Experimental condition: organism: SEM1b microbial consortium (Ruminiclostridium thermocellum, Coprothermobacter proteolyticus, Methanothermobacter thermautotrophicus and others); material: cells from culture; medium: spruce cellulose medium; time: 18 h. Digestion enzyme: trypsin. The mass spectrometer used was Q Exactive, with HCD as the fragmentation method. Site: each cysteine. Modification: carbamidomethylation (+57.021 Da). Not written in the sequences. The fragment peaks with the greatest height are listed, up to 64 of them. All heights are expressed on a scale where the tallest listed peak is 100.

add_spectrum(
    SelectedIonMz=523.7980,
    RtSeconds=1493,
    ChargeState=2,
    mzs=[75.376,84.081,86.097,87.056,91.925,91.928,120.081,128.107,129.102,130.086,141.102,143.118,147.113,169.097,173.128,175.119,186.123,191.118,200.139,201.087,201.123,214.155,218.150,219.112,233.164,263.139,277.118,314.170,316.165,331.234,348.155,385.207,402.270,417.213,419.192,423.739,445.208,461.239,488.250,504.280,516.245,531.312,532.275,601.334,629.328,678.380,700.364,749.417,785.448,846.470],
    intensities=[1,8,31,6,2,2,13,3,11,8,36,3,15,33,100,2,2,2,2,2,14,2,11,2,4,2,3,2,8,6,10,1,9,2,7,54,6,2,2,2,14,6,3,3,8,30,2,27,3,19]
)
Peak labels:
ion	m/z
y1	147.113
y2	218.150
y3	331.234
y4	402.270
y5	531.312
y6	678.380
y7	749.417
y8	846.470
y8^2	423.739
b2	201.123
y1-18	129.102
y1-17	130.086
y2-18	200.139
a2	173.128
int(PA-28)	141.102
int(PA)	169.097
int(AF-28)	191.118
int(EA)	201.087
int(AF)	219.112
int(FE)	277.118
int(EAL)	314.170
int(PAF)	316.165
int(AFE)	348.155
int(EALA)	385.207
int(AFEA)	419.192
int(PAFE)	445.208
int(FEAL)	461.239
int(PAFEA)	516.245
int(PAFEAL)	629.328
Imm-K-17	84.081
Imm-L/I	86.097
Imm-F	120.081
Assignment: SLPAFEALAK
Estimated confidence: 99%
Runners-up: n/a
Modified residues: none
Molecular formula: C49H79N11O14
Theoretical neutral mass: 1045.5808 Da
Explained intensity: 92%
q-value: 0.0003
From protein: Aminotransferase (Cthe_0580, A3DCY7)
Taxon: Acetivibrio thermocellus